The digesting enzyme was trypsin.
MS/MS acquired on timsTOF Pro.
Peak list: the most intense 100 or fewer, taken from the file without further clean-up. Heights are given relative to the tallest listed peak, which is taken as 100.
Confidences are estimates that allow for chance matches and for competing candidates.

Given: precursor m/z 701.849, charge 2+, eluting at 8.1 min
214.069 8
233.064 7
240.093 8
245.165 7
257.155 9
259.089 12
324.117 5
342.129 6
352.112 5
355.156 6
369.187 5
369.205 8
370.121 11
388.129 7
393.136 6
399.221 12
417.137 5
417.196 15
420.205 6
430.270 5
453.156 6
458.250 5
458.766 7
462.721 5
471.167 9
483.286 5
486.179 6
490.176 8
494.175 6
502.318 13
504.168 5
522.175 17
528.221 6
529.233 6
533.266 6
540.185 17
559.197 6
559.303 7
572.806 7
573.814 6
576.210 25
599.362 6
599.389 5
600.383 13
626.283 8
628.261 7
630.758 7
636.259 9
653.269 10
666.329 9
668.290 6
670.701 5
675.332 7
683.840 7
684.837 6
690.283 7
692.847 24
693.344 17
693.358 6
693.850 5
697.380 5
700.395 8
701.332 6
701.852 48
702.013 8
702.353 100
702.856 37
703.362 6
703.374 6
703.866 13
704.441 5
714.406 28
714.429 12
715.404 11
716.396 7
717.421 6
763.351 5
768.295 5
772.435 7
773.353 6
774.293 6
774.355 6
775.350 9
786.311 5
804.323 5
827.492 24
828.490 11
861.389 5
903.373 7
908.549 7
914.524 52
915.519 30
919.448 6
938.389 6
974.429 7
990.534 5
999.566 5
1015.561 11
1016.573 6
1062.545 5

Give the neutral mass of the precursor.
1401.683 Da, calculated as (m/z − 1.00728) × 2.

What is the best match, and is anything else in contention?
EEETSIDVAGKPK - 99%

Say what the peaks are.
y6 599.389 | y7 714.406 | y8 827.492 | y9 914.524 | y10 1015.561 | y11(2+) 572.806 | b2 259.089 | b3 388.129 | b5 576.210 | b7 804.323 | b8 903.373 | b9 974.429 | y5-17 483.286 | y7-17 697.380 | b3-18 370.121 | b4-18 471.167 | b7-18 786.311 | precursor-18(2+) 692.847 | precursor(2+) 701.852 | internal IDVA 399.221 | internal TSID 417.196 | precursor-18(2+) 13C 693.344 | precursor-18(2+) 13C2 693.850 | y7 13C 715.404 | y8 13C 828.490 | y9 13C 915.519 | y10 13C 1016.573

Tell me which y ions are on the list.
y6, y7, y8, y9, y10 and y11.

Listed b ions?
b2, b3, b5, b7, b8 and b9.